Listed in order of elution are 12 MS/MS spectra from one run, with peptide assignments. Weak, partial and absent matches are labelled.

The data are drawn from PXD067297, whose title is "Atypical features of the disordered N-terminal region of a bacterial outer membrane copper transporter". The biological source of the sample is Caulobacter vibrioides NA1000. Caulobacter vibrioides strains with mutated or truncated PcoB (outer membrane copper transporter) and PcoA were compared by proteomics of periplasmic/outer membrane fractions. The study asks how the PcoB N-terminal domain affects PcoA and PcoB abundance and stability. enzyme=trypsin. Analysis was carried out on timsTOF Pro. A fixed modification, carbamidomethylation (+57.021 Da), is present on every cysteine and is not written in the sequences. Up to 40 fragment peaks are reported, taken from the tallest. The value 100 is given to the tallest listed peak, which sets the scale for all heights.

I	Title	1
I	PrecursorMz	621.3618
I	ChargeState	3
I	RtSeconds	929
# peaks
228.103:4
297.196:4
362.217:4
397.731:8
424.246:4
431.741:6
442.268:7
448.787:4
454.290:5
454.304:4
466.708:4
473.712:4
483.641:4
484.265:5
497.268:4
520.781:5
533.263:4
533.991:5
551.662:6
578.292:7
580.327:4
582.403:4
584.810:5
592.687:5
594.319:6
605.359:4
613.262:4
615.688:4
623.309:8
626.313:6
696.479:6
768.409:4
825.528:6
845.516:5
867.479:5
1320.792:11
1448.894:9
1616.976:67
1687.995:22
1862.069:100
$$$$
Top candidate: SSAPAKPAEKAEIKPLPK (0.90)
Modified residues: none | Chemical formula: C84H144N22O25 | Explained intensity: 57% | Source protein: Imidazolonepropionase related amidohydrolase (CCNA_02050, A0A0H3C824)
What each peak is:
442.268 internal KAEI
454.304 y4
484.265 b10++
582.403 y5
615.688 parent-NH3+++
626.313 internal PAEKAE
1320.792 y12
1448.894 y13
1616.976 y15
1862.069 parent

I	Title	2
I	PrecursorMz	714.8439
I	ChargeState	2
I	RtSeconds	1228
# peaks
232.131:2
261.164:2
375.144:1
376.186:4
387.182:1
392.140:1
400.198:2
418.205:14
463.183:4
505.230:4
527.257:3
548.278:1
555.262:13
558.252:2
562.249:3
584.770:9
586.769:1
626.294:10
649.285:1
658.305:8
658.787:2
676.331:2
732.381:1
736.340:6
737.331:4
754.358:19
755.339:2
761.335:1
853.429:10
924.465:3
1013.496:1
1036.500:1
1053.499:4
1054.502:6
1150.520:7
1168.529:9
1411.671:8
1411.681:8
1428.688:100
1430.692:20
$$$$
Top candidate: IFDEAVQAHGEGR (0.99)
Modified residues: none | Chemical formula: C61H93N19O21 | Explained intensity: 80% | Source protein: SAM-dependent methyltransferase (CCNA_02530, A0A0H3CA07)
What each peak is:
376.186 b3
400.198 y4-H2O
418.205 y4
463.183 internal FDEA
505.230 b4
527.257 y10++
555.262 y5
558.252 b5-H2O
584.770 y11++
626.294 y6
658.305 y12++
736.340 y7-H2O
737.331 y7-NH3
754.358 y7
853.429 y8
924.465 y9
1053.499 y10
1054.502 y10 iso1
1150.520 y11-H2O
1168.529 y11
1428.688 parent

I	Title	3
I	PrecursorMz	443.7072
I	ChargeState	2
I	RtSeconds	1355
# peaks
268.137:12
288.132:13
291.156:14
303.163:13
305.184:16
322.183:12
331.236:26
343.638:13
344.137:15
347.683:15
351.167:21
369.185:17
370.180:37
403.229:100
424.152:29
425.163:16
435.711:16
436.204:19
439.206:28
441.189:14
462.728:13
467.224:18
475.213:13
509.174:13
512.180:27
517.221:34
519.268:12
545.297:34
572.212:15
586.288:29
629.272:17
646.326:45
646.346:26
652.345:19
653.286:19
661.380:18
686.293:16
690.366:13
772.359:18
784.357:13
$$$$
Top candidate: NWLHEST (0.90)
Modified residues: none | Chemical formula: C39H55N11O13 | Explained intensity: 6% | Source protein: Flagellar M-ring protein (fliF, Q04954)
What each peak is:
586.288 y5
772.359 y6

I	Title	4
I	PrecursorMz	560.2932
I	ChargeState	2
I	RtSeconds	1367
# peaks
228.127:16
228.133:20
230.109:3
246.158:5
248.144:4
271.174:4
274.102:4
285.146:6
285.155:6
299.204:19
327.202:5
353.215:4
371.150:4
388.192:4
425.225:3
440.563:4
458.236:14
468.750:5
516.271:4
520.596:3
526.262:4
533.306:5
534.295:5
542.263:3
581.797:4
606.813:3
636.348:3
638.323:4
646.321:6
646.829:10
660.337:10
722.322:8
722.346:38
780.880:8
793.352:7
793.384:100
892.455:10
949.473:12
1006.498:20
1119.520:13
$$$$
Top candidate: IGGVAYTPDAR (0.99)
Modified residues: none | Chemical formula: C49H78N14O16 | Explained intensity: 58% | Source protein: Metal-dependent hydrolase (CCNA_01897, A0A0H3C7N9)
What each peak is:
228.133 b3
246.158 y2
285.155 internal GGVA
327.202 b4
388.192 y7-H2O++
458.236 y4
542.263 y5-NH3
722.346 y6
793.384 y7
892.455 y8
949.473 y9
1006.498 y10

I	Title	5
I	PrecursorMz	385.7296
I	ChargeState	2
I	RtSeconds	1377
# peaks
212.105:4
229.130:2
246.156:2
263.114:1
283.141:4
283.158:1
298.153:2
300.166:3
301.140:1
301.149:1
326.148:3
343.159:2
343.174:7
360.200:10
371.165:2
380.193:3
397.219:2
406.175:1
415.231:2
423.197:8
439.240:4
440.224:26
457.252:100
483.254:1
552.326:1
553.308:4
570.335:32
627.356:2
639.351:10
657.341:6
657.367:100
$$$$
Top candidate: ISLPNAR (0.99)
Modified residues: none | Chemical formula: C33H59N11O10 | Explained intensity: 88% | Source protein: ATP-dependent Clp protease proteolytic subunit (clpP, B8GX16)
What each peak is:
212.105 internal PN
229.130 y4++
246.156 y2
283.141 internal PNA
343.174 y3-NH3
360.200 y3
439.240 y4-H2O
440.224 y4-NH3
457.252 y4
553.308 y5-NH3
570.335 y5
639.351 y6-H2O
657.367 y6

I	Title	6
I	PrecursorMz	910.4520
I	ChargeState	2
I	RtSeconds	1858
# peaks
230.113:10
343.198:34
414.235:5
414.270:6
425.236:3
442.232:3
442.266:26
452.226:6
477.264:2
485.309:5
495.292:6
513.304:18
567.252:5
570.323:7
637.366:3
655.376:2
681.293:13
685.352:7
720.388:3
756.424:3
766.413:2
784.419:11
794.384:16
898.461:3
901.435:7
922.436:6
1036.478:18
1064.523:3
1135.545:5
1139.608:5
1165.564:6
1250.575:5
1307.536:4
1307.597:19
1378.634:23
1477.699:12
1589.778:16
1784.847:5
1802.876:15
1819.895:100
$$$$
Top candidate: TQLVAGDVNQLNDGGYR (0.99)
Modified residues: none | Chemical formula: C76H122N24O28 | Explained intensity: 85% | Source protein: DUF4139 domain-containing protein (CCNA_01090, A0A0H3C8L8)
What each peak is:
230.113 b2
343.198 b3
414.270 a4
425.236 b4-NH3
442.266 b4
452.226 y4
485.309 a5
495.292 b5-H2O
513.304 b5
567.252 y5
570.323 b6
681.293 y6
685.352 b7
756.424 a8
766.413 b8-H2O
784.419 b8
794.384 y7
898.461 b9
901.435 parent-H2O++
922.436 y8
1036.478 y9
1135.545 y10
1139.608 b11
1250.575 y11
1307.597 y12
1378.634 y13
1477.699 y14
1819.895 parent

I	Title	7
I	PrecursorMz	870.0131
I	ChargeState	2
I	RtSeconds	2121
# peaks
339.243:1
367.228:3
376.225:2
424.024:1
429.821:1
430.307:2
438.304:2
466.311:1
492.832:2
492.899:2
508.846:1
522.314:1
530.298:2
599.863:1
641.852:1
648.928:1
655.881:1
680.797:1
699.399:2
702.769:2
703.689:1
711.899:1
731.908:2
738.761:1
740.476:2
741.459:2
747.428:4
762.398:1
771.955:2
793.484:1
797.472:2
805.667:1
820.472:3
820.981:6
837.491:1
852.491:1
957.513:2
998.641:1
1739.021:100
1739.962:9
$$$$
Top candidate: VPGVLYGGGKAPVNIAVK (0.90)
Modified residues: none | Chemical formula: C81H135N21O21 | Explained intensity: 69% | Source protein: Large ribosomal subunit protein bL25 (rplY, B8GZU9)
What each peak is:
430.307 y4
466.311 b5
711.899 b15++
740.476 y7
747.428 b16++
771.955 y16++
820.472 y17++
820.981 y17++ iso1
1739.021 parent

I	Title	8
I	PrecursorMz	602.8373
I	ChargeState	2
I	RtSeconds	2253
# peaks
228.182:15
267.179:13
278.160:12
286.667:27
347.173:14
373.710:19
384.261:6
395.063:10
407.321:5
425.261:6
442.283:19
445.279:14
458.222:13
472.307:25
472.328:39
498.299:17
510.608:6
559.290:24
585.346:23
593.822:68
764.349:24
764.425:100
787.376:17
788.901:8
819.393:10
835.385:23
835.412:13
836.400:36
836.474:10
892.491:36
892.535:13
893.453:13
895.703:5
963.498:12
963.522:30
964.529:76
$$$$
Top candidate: QLAGAYEALIR (0.90)
Modified residues: none | Chemical formula: C54H89N15O16 | Explained intensity: 39% | Source protein: Succinyl-diaminopimelate desuccinylase (dapE, B8GYE7)
What each peak is:
373.710 y6-H2O++
384.261 y3-NH3
472.328 y4
593.822 parent-H2O++
764.425 y6
787.376 b8-NH3
892.491 y8
963.522 y9

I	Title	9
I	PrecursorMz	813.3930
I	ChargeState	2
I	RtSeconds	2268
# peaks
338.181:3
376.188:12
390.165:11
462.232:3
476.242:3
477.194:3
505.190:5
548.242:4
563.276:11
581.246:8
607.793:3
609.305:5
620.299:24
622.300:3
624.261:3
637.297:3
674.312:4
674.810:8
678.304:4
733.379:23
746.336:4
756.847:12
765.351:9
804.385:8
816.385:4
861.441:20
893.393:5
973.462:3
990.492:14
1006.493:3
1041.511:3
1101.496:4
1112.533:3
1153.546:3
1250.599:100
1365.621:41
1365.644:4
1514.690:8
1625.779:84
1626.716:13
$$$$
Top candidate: LFDPYEQLGSETAR (0.99)
Modified residues: none | Chemical formula: C72H108N18O25 | Explained intensity: 82% | Source protein: histidine kinase (CCNA_01777, A0A0H3C7D7)
What each peak is:
376.188 b3
390.165 internal PYE
476.242 y4
505.190 internal DPYE
563.276 y5
620.299 y6
674.312 y12-H2O++
674.810 y12-NH3++
733.379 y7
756.847 y13++
765.351 b6
804.385 parent-H2O++
861.441 y8
893.393 b7
973.462 y9-NH3
990.492 y9
1006.493 b8
1153.546 y10
1250.599 y11
1365.621 y12
1625.779 parent

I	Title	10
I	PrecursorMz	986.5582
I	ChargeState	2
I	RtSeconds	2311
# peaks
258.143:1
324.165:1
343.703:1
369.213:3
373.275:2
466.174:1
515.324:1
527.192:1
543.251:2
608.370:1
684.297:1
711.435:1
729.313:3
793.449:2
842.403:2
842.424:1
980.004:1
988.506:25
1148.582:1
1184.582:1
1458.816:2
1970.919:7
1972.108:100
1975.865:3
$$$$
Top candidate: SVSLKPVLITSGNLTEASR (0.60)
What each peak is:
369.213 b4-H2O
515.324 b5
711.435 b7
793.449 y15++
1148.582 y11
1972.108 parent

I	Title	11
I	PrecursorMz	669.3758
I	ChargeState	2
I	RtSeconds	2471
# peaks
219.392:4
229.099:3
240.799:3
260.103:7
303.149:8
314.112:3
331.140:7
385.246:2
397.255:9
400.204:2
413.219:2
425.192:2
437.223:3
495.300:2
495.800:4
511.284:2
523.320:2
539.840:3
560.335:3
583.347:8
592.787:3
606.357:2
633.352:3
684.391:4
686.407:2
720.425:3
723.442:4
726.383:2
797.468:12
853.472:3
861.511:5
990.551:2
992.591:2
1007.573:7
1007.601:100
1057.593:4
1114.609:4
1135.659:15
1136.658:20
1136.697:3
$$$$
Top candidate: AMGAPLITWHIK (0.99)
Modified residues: none | Chemical formula: C63H100N16O14S | Explained intensity: 68% | Source protein: ATP-dependent protease subunit (CCNA_01522, A0A0H3C7K1)
What each peak is:
260.103 b3
303.149 a4
331.140 b4
397.255 y3
425.192 internal TWH
495.300 y8-H2O++
495.800 y8-NH3++
684.391 y5
797.468 y6
1007.601 y8
1135.659 y10
1136.658 y10 iso1

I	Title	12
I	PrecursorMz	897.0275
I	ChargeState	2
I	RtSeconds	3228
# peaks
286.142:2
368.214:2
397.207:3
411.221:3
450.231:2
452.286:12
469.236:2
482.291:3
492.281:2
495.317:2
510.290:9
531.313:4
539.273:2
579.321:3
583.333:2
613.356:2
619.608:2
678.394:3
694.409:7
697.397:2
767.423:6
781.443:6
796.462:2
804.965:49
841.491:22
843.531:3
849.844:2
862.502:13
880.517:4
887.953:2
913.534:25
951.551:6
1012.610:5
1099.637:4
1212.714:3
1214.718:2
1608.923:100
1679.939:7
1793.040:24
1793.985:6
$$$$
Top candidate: LAPGLELSVAPTIGDLVK (0.99)
Modified residues: none | Chemical formula: C82H141N19O25 | Explained intensity: 79% | Source protein: PerM-family permease (CCNA_00087, A0A0H3C5X4)
What each peak is:
286.142 internal IGD
397.207 internal PGLE
452.286 b5
510.290 internal PGLEL
531.313 y5
694.409 b7
781.443 b8
796.462 y16-NH3++
804.965 y16++
862.502 b9-H2O
880.517 b9
913.534 y9
951.551 b10
1012.610 y10
1099.637 y11
1212.714 y12
1608.923 y16
1679.939 y17
1793.040 parent